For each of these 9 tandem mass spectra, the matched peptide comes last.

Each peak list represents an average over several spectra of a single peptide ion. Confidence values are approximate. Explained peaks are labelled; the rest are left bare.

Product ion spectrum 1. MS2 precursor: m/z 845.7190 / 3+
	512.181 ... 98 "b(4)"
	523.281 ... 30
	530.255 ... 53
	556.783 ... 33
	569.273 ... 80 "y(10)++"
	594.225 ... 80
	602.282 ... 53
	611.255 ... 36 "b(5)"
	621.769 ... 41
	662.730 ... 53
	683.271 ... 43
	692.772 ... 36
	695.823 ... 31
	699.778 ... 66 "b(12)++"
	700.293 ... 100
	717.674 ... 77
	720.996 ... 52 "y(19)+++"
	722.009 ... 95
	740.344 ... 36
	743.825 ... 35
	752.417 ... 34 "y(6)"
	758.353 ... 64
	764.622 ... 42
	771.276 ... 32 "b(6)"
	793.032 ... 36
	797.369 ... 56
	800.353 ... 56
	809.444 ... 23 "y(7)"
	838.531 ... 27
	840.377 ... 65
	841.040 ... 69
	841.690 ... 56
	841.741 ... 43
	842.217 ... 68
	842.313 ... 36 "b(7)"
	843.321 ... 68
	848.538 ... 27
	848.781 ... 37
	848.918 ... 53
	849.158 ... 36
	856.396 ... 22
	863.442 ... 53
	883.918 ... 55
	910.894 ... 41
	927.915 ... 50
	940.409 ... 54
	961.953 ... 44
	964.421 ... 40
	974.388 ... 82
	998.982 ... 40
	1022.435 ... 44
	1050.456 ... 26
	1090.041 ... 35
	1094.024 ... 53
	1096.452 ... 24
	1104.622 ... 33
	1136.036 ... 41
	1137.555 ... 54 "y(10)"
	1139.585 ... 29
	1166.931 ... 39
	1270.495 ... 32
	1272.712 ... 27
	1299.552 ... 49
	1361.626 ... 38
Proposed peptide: C(cam)DVHVC(cam)APESDKPAC(cam)GYSITIR (confidence 90%)
Mods: carbamidomethylation on C1, carbamidomethylation on C6 and carbamidomethylation on C15
Theoretical neutral mass: 2534.1352 Da
Residues the ladder does not order: C1-V3, P8-K12, P13-C15, Y17-R22

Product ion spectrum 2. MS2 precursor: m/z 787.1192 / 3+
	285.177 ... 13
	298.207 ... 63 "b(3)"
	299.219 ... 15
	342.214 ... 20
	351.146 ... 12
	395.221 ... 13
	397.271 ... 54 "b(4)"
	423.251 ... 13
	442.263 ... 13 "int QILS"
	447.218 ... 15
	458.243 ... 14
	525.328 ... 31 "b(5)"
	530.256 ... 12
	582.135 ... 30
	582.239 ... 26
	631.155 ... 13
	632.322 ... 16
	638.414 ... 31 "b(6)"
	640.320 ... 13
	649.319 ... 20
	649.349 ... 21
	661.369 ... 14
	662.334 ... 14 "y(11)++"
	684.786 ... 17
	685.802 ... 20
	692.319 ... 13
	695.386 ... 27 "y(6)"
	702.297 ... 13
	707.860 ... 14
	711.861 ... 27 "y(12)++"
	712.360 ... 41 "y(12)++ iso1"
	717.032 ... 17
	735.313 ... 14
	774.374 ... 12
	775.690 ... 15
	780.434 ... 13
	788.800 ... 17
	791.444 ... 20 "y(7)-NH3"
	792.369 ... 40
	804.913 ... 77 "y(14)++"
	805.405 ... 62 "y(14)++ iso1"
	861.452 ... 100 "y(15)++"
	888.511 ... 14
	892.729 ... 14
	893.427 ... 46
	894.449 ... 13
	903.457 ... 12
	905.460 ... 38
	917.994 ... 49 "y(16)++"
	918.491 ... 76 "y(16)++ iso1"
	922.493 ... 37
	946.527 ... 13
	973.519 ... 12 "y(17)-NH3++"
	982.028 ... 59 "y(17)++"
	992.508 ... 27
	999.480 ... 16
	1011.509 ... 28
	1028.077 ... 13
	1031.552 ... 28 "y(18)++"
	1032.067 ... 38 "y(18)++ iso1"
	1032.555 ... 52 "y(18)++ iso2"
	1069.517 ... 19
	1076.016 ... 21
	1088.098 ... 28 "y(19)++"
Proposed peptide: AIIVQILSVVAFC(cam)HLQGVVHR (confidence 90%)
Mods: carbamidomethylation on C13
Theoretical neutral mass: 2358.3358 Da
Residues the ladder does not order: A1-I2, S8-V9, A11-L15, Q16-R21

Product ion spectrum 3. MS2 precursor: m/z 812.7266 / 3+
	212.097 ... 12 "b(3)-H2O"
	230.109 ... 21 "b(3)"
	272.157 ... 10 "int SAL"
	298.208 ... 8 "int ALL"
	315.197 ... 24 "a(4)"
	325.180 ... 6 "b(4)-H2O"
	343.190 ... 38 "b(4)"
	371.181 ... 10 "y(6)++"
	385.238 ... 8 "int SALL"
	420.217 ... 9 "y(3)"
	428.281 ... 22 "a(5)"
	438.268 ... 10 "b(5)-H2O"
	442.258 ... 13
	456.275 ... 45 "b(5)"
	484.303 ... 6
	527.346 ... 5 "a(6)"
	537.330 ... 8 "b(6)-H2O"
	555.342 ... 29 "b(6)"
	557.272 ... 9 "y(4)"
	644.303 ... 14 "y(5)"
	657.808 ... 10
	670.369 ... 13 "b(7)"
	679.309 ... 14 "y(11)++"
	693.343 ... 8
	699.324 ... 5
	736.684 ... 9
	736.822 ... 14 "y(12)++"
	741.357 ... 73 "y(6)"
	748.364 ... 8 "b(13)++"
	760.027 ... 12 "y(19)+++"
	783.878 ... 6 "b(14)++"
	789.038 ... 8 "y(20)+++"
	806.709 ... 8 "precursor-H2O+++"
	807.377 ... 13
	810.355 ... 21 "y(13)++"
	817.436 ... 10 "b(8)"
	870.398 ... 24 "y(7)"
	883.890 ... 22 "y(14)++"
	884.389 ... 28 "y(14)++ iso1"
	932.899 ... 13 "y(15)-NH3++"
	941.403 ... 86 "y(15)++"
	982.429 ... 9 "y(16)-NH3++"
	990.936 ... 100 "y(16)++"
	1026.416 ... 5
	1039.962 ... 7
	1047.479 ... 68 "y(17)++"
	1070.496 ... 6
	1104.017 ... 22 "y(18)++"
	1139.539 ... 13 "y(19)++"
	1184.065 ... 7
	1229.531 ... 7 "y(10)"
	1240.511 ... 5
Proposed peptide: ASALLVDFFDKC(cam)QAEPSHWSK (confidence 99%)
Mods: carbamidomethylation on C12
Theoretical neutral mass: 2435.1580 Da
Protein: Sucrose synthase 2 (SUS1, P49036)
Residues the ladder does not order: C12-Q13, W19-K21

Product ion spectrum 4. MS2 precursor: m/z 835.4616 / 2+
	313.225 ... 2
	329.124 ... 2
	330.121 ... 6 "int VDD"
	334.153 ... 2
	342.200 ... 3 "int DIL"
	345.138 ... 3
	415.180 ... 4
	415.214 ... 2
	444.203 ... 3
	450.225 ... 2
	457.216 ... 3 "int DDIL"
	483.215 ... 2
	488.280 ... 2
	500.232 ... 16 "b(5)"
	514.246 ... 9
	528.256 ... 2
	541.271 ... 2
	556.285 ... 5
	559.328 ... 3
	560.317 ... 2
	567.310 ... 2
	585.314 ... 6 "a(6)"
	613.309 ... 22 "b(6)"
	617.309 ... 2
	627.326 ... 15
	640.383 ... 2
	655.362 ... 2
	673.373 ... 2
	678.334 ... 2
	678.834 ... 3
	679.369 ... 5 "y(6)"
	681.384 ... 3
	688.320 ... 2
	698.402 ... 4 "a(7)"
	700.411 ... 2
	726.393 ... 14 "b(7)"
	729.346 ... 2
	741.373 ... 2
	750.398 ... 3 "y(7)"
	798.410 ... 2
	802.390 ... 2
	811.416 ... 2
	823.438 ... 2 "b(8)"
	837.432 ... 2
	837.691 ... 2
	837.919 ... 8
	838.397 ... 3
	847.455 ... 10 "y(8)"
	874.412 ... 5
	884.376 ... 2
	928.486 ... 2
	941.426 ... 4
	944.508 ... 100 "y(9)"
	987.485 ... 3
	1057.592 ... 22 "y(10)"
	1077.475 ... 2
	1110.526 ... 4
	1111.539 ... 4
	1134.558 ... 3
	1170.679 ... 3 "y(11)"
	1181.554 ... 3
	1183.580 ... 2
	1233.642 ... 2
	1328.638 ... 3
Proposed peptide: AVVDDILPPAFLSNAK (confidence 90%)
Mods: none
Theoretical neutral mass: 1668.9087 Da
Residues the ladder does not order: A1-D5, F11-K16

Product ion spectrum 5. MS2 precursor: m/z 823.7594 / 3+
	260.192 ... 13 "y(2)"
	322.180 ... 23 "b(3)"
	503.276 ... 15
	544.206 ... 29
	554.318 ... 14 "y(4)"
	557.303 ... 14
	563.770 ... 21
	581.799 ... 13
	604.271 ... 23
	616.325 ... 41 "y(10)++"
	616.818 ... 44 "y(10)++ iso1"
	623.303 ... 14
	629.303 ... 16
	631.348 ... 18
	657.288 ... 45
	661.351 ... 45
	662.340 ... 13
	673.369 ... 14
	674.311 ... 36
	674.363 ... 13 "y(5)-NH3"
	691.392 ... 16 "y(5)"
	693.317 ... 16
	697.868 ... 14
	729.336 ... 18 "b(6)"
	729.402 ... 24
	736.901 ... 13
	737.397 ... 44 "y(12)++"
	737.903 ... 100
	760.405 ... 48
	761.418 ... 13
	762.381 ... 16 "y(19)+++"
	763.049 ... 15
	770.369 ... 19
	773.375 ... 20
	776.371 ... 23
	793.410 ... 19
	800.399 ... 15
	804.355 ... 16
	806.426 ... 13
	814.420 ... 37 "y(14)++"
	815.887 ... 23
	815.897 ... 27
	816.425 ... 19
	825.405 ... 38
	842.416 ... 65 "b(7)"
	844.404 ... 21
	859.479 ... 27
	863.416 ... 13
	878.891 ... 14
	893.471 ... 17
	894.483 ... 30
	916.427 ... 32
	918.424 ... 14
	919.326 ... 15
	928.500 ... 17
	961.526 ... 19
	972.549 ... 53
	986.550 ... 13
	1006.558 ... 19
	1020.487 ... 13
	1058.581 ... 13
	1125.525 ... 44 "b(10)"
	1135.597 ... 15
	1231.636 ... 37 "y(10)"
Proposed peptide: AIHFMELPGEIPNSELHFFIK (confidence 90%)
Mods: none
Theoretical neutral mass: 2468.2562 Da
Residues the ladder does not order: A1-I2, F4-E6, P8-G9, P12-L16, I20-K21

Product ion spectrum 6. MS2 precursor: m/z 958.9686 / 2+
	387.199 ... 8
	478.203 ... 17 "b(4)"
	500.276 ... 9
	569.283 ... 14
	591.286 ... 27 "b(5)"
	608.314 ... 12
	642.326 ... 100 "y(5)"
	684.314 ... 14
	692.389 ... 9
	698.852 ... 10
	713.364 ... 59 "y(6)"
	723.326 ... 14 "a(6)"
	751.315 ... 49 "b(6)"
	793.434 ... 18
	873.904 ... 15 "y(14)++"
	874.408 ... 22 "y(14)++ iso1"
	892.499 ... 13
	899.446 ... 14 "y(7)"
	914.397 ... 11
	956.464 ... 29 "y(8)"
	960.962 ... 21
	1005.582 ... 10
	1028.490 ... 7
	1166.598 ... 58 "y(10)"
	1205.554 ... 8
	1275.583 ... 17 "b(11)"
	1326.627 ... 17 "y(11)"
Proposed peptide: AVFC(cam)LC(cam)PLGWAPWSPR (confidence 99%)
Mods: carbamidomethylation on C4 and carbamidomethylation on C6
Theoretical neutral mass: 1915.9226 Da
Residues the ladder does not order: A1-V2, F3-C4, P7-L8, P12-R16

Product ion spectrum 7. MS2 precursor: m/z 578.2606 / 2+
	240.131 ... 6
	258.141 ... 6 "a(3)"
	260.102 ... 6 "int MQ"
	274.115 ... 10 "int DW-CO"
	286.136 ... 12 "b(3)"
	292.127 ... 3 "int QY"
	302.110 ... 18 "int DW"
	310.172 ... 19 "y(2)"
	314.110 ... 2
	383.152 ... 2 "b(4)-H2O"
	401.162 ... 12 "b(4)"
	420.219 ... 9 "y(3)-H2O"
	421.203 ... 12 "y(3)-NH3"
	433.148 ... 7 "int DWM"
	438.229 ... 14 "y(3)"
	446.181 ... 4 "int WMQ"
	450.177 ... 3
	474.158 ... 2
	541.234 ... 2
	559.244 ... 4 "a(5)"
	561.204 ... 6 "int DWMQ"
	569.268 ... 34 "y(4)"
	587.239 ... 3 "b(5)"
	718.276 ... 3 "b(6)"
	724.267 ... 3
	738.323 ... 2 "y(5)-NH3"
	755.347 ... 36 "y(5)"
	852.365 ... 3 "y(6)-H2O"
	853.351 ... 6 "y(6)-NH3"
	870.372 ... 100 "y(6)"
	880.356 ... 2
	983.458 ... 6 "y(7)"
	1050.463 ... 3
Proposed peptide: DGIDWMQYK (confidence 99%)
Mods: none
Theoretical neutral mass: 1154.5066 Da
Residues the ladder does not order: D1-G2, Y8-K9

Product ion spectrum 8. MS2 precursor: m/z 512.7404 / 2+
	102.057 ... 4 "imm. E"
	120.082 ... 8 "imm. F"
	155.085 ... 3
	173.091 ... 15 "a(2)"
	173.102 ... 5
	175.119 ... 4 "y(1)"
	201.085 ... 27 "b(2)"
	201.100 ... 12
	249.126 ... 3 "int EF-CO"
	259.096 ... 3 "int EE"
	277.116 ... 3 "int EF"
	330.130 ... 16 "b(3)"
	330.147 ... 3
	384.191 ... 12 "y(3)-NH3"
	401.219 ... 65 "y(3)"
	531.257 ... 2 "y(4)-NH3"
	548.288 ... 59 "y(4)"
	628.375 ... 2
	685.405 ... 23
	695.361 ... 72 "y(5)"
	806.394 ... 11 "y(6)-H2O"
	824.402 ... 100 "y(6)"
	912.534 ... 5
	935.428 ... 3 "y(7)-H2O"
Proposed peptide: AEEFFPER (confidence 99%)
Mods: none
Theoretical neutral mass: 1023.4662 Da
Protein: 3-hydroxyindolin-2-one monooxygenase (CYP71C1, Q43250)
Residues the ladder does not order: A1-E2, P6-E7

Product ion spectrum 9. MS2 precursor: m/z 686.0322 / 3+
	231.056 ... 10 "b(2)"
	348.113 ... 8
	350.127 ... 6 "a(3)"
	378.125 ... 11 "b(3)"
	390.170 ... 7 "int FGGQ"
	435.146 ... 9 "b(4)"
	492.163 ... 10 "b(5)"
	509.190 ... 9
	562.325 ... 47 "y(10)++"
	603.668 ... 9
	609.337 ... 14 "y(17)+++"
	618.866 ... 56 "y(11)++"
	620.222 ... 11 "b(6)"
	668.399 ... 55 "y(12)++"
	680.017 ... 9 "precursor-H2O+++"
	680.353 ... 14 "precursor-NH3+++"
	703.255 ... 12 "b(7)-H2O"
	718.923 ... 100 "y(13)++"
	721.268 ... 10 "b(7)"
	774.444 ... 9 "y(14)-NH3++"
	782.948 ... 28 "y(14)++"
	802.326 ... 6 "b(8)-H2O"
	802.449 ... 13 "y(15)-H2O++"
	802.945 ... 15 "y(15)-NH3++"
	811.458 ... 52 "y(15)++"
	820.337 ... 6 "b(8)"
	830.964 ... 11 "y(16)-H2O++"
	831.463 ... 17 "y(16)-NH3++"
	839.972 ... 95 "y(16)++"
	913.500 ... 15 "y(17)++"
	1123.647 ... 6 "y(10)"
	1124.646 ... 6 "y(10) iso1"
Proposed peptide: DDFGGQTVLPVSELRPGIR (confidence 90%)
Mods: none
Theoretical neutral mass: 2055.0749 Da
Residues the ladder does not order: P10-R19

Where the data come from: Organism: Zea mays. Precursors were fragmented using CID.